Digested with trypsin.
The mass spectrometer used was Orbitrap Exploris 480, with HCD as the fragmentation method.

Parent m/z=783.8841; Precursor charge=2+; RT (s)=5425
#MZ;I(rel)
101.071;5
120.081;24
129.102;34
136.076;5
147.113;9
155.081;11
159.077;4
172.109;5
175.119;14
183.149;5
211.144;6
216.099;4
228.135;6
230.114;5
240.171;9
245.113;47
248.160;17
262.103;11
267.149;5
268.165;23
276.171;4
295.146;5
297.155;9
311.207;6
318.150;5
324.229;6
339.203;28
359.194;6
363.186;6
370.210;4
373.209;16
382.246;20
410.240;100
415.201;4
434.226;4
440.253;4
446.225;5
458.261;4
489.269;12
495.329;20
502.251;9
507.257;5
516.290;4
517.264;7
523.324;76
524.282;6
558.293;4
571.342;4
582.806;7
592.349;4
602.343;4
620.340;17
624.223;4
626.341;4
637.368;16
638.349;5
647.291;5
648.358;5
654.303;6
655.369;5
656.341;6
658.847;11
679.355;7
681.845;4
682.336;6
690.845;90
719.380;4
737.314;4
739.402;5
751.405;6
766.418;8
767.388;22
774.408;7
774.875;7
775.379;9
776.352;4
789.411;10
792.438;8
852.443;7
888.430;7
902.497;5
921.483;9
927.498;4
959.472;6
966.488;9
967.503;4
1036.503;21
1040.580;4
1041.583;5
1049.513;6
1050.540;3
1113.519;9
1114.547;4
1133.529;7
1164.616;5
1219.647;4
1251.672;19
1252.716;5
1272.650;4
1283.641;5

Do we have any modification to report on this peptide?
Yes, it is modified: oxidation on M6.

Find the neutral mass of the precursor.
Taking the proton mass 1.00728 off the m/z and then multiplying by 2 gives 1565.754 Da.

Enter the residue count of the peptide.
Its length is 15 residues.

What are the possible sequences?
DAPGLM[Oxidation]NGFTLADTK
How sure: 0.90
Next best: none close

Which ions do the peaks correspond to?
120.081: imm. F, 129.102: y1-H2O, 147.113: y1, 159.077: a2, 248.160: y2, 363.186: y3, 434.226: y4, 648.358: y6, 658.847: y13-CH4SO++, 681.845: y13-H2O++, 682.336: y13-NH3++, 690.845: y13++, 774.875: parent-H2O++, 775.379: parent-H2O++ isotope, 852.443: y8, 966.488: y9, 1113.519: y10, 1133.529: b11, 1283.641: y12

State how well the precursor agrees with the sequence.
A theoretical m/z of 783.8771 puts the error at +9.0 ppm.

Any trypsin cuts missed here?
No.

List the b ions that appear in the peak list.
b11.